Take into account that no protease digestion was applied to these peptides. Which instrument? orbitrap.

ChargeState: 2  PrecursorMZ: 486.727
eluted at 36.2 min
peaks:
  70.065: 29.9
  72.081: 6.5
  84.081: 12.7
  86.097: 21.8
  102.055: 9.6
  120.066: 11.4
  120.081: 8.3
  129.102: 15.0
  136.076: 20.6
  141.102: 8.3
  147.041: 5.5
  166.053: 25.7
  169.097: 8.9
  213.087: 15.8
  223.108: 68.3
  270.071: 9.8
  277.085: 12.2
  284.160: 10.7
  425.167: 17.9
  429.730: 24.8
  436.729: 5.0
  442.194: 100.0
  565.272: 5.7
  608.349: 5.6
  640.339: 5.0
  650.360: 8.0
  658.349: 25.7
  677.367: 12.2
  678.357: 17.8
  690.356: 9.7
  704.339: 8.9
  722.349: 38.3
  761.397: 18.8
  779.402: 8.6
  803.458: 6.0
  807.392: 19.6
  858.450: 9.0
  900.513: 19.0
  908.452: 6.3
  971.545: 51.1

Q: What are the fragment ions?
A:
mz,ion
223.11,a2+
722.35,y6+
166.05,y1+
658.35,y6-CH4SO+
86.10,L/I immonium
136.08,Y immonium
807.39,b7+
678.36,b6+
277.09,y2-H2O+
102.06,E immonium
704.34,y6-H2O+
779.40,a7+
650.36,a6+
565.27,b5+

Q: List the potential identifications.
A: SYSRALEM(ox) 99%

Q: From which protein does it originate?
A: Tetratricopeptide repeat protein 1 (TTC1, Q99614), residues 138 to 145.

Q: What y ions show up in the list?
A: y1 and y6.

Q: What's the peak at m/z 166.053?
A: Assignment for m/z 166.053: y1+, i.e. the last residue (M), charge 1+.